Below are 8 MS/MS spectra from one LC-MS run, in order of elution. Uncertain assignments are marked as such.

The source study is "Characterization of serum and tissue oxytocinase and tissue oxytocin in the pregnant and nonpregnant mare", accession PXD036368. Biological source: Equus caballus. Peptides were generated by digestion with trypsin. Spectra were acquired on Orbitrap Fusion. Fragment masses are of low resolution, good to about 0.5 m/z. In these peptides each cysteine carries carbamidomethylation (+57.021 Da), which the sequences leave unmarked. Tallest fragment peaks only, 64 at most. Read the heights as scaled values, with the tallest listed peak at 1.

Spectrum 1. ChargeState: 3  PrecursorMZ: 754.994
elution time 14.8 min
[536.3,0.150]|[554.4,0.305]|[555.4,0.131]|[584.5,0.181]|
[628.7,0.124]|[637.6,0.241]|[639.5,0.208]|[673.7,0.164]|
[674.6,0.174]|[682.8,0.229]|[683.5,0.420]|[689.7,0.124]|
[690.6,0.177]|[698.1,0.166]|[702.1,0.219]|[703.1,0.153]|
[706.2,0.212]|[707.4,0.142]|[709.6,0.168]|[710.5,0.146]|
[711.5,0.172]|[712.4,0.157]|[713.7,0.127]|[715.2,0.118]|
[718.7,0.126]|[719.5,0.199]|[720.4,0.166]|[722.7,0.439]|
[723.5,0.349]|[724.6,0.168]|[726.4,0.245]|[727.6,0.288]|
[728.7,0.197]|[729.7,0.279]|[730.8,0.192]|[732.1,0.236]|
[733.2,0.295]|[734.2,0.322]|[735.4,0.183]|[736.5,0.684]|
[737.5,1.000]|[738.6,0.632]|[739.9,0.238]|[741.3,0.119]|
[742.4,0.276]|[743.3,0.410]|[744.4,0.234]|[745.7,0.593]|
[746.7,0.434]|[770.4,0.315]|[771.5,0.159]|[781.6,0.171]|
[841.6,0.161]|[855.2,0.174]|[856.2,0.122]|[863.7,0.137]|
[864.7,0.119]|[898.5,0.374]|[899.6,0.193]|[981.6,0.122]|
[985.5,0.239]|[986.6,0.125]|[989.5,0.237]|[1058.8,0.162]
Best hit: CDRVNTSGVCQSGASFCQTK with an M+1 precursor
Match probability: 0.99
Other candidates: n/a
Modified residues: only the fixed ones; Explained intensity: 20%; Taxon: Equus caballus; Observed mass: 2261.960 Da (M+1 peak); Order not shown by the fragments: C1-V9, C10-Q11, C17-T19
What each peak is:
536.3 y4
637.6 y11^2+
639.5 b11^2+
683.5 y5
711.5 b13^2+
770.4 y6
771.5 y6 isotope
841.6 y7
898.5 y8
899.6 y8 isotope
985.5 y9
986.6 y9 isotope
989.5 b9
1058.8 b19^2+

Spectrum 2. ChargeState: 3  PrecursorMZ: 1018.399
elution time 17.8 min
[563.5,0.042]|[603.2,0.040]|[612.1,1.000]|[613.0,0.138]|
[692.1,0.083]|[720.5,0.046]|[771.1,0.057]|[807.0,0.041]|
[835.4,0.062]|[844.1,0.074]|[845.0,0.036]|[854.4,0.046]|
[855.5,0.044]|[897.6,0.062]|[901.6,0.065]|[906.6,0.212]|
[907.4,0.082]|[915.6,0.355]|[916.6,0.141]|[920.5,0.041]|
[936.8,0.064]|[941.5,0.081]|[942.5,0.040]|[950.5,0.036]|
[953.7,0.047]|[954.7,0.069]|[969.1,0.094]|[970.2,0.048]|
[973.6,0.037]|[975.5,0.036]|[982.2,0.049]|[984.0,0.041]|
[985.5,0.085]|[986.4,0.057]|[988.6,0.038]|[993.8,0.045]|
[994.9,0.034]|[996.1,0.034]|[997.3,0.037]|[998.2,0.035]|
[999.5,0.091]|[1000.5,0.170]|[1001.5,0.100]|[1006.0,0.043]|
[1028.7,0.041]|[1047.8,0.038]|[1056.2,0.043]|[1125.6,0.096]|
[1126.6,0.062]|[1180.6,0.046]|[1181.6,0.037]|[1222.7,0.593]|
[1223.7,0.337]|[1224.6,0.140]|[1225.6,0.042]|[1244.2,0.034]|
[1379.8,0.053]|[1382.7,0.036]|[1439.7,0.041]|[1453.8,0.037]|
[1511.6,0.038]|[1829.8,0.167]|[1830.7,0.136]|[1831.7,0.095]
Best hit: CDGTKDCLDDSDETGCPPSSCQSGQFK with an M+2 precursor
Match probability: 0.99
Other candidates: n/a
Modified residues: only the fixed ones; Explained intensity: 60%; Taxon: Equus caballus; Observed mass: 3052.175 Da (M+2 peak); Order not shown by the fragments: C1-L8, S11-E13, G15-C16, C21-K27
What each peak is:
563.5 y10^2+
612.1 y11^2+
692.1 b12^2+ or y12^2+
720.5 y13^2+
771.1 y14^2+
807.0 b14^2+
854.4 y7
906.6 b16-H2O^2+
915.6 b16^2+
936.8 y17^2+
941.5 y8
942.5 y8 isotope
950.5 b8
1028.7 y9
1056.2 b19^2+
1125.6 y10
1126.6 y10 isotope
1180.6 b10
1181.6 b10 isotope
1222.7 y11
1223.7 y11 isotope
1439.7 y13
1511.6 b13
1829.8 b16
1830.7 b16 isotope

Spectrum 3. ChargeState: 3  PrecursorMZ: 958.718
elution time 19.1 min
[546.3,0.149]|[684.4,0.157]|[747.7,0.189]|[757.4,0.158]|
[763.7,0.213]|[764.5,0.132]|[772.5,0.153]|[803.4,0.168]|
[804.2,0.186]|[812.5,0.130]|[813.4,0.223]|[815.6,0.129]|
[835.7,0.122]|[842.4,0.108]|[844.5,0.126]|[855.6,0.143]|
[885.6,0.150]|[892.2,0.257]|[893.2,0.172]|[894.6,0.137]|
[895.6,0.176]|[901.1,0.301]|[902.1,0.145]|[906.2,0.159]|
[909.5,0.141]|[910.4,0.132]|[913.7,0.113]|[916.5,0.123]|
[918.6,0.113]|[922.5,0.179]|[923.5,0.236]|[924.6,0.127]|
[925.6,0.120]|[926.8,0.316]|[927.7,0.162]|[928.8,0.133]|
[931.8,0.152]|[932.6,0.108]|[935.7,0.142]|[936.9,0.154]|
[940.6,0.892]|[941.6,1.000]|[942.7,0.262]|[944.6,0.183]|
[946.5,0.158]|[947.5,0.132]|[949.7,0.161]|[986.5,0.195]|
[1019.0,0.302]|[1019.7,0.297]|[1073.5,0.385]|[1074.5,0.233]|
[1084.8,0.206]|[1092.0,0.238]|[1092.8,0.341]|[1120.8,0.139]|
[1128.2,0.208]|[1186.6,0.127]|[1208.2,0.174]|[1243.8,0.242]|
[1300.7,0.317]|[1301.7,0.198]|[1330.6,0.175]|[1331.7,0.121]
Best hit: GNSEACSPCHCSPVGSLSTQCDSYGR with an M+1 precursor
Match probability: 0.90
Other candidates: n/a
Modified residues: only the fixed ones; Explained intensity: 24%; Taxon: Equus caballus; Observed mass: 2873.132 Da (M+1 peak); Order not shown by the fragments: G1-E4, C9-V14, G15-S16, T19-Q20, C21-R26
What each peak is:
757.4 y6
772.5 b14^2+
803.4 b8
844.5 b16^2+
901.1 b17^2+
944.6 b18^2+
986.5 y8
1073.5 y9
1074.5 y9 isotope
1084.8 y19^2+
1128.2 y20^2+
1186.6 y10
1208.2 y21^2+
1243.8 y22^2+
1330.6 y12
1331.7 y12 isotope

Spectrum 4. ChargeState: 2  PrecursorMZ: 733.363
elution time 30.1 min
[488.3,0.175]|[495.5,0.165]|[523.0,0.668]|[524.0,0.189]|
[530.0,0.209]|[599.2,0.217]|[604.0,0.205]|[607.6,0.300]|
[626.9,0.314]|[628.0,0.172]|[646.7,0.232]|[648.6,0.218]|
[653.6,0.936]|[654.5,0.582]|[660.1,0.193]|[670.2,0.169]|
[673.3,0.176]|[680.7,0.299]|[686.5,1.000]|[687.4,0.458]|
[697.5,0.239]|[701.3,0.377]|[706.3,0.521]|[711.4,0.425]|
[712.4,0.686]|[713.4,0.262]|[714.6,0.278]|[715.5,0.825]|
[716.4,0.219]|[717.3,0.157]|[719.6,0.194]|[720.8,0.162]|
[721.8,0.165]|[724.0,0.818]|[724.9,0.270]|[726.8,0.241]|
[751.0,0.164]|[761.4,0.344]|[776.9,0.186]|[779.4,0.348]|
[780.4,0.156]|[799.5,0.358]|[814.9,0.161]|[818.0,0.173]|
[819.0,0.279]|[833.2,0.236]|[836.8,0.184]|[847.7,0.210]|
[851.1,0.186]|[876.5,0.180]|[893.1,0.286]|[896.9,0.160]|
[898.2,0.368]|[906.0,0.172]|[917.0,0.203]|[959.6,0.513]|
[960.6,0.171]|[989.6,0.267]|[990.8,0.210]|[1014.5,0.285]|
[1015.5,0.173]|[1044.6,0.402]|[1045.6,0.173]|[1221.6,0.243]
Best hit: TGPSYCLPPTFPK with an M+1 precursor
Match probability: 0.99
Other candidates: n/a
Modified residues: only the fixed ones; Explained intensity: 24%; Taxon: Equus caballus; Observed mass: 1464.711 Da (M+1 peak); Order not shown by the fragments: T1-Y5, P9-F11, P12-K13
What each peak is:
488.3 b5-H2O
686.5 y6
687.4 y6 isotope
724.0 prec-H2O^2+
761.4 b7-H2O
779.4 b7
780.4 b7 isotope
799.5 y7
876.5 b8
959.6 y8
960.6 y8 isotope
1221.6 b11

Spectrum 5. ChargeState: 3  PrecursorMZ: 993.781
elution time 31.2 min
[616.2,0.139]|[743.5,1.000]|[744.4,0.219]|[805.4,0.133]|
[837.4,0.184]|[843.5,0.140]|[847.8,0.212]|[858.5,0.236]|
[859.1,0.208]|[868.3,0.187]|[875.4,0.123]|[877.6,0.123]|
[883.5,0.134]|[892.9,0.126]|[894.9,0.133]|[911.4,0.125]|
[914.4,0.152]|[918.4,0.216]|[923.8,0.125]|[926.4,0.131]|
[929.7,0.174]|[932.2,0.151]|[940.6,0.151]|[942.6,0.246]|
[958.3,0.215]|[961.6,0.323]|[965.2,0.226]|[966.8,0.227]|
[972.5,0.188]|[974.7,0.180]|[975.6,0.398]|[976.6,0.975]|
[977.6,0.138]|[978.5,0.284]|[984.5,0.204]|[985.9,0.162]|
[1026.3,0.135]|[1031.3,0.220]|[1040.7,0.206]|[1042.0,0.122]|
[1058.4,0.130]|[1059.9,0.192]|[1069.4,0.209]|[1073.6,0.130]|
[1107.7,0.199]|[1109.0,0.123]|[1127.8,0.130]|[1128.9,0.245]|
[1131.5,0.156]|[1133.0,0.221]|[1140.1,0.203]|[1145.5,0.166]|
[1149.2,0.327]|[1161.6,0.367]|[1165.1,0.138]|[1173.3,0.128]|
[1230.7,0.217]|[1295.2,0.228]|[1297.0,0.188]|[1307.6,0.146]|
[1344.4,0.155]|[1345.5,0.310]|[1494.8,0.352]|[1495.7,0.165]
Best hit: YKVEYPTM[Oxidation]YSTDPEN[Deamidated]GHLFNCIQR
Match probability: 0.50
Other candidates: YKVEYP[Oxidation]TMYSTDPEN[Deamidated]GHLFNCIQR (0.30)
The site of the modification is ambiguous.
Observed mass: 2978.321 Da
What each peak is for the leading candidate:
743.5 y12^2+
837.4 y6
894.9 y15^2+
918.4 b15^2+
976.6 y16^2+
1145.5 b19^2+
1149.2 y19^2+
1230.7 y20^2+
1295.2 y21^2+
1494.8 b12
1495.7 b12 isotope

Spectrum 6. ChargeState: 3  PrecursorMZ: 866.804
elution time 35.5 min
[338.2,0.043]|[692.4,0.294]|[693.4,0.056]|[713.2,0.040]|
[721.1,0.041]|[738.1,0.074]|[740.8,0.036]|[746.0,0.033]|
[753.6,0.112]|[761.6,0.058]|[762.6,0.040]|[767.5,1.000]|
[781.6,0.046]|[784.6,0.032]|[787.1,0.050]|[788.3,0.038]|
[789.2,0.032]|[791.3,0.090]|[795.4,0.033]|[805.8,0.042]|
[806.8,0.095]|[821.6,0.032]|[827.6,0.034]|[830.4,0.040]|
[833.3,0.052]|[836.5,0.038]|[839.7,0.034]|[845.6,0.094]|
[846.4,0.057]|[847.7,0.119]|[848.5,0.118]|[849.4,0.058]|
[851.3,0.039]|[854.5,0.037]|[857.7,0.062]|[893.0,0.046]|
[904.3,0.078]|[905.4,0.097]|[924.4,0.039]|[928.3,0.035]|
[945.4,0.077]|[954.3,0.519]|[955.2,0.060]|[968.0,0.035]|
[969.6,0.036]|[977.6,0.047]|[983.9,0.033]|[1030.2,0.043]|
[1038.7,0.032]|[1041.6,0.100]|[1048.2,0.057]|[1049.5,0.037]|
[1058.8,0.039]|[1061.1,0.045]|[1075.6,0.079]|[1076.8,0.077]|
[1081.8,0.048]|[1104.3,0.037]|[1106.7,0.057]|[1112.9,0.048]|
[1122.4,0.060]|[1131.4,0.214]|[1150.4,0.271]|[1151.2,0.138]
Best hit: ESLSGQAAGRPLVASVGLNVPASVRY
Match probability: 0.75
Other candidates: n/a
Observed mass: 2597.390 Da
What each peak is:
338.2 y2
692.4 y6
693.4 y6 isotope
753.6 b16-H2O^2+
791.3 y7 or b17^2+
806.8 b25^3+
821.6 y16^2+
847.7 b18^2+
905.4 y8
928.3 y18^2+
954.3 b20^2+
1075.6 y10
1081.8 b23^2+
1131.4 b24^2+

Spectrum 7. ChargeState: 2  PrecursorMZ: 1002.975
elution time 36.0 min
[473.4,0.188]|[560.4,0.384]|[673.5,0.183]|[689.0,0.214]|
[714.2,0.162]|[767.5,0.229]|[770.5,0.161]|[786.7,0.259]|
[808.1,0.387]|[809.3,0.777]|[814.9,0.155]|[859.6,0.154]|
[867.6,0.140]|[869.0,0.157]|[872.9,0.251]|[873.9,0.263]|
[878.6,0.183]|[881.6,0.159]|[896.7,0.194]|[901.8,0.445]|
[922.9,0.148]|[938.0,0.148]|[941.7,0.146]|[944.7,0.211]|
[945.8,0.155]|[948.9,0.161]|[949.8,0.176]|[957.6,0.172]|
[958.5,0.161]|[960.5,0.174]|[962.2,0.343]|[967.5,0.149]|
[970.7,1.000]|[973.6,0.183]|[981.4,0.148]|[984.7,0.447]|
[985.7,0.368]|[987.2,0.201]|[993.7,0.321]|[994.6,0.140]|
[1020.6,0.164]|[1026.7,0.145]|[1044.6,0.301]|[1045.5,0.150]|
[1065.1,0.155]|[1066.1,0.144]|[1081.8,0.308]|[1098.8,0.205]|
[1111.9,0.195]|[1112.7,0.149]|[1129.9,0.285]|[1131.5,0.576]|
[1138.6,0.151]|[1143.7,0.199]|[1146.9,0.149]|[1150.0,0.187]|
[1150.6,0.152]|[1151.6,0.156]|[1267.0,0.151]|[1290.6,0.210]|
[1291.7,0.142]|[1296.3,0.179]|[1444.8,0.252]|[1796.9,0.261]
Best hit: DSHNM[Oxidation]IFVANWISPNSR with an M+1 precursor
Match probability: 0.99
Other candidates: n/a
Modified residues: oxidation on M5; Explained intensity: 22%; Taxon: Equus caballus; Observed mass: 2003.935 Da (M+1 peak); Order not shown by the fragments: D1-S2, H3-I6, P14-R17
What each peak is:
473.4 y4
560.4 y5
673.5 y6
859.6 y7
901.8 y15^2+
960.5 b8
973.6 y8
993.7 prec-H2O^2+
1044.6 y9
1045.5 y9 isotope
1143.7 y10
1290.6 y11
1291.7 y11 isotope
1444.8 b12

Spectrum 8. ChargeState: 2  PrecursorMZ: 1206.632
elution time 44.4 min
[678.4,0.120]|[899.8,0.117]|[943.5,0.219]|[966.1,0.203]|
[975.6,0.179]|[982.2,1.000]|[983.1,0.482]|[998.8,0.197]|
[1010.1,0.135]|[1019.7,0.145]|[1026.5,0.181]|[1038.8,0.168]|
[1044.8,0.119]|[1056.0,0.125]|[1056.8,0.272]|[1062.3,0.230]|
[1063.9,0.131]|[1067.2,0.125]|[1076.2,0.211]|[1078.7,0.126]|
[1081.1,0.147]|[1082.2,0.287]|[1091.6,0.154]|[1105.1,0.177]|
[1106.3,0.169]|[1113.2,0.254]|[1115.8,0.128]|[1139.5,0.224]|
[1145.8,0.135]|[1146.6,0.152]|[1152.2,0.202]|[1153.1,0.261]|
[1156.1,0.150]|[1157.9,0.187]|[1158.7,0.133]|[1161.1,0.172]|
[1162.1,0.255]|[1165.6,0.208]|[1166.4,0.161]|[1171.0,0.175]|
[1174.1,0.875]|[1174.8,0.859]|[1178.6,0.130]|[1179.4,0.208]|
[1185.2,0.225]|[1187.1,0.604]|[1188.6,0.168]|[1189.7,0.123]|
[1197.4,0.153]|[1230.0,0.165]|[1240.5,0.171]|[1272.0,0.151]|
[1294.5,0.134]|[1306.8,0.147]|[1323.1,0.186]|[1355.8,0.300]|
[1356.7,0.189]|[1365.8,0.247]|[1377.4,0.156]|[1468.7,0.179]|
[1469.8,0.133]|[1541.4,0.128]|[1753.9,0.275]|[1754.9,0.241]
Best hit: no peptide assigned
Observed mass: 2411.249 Da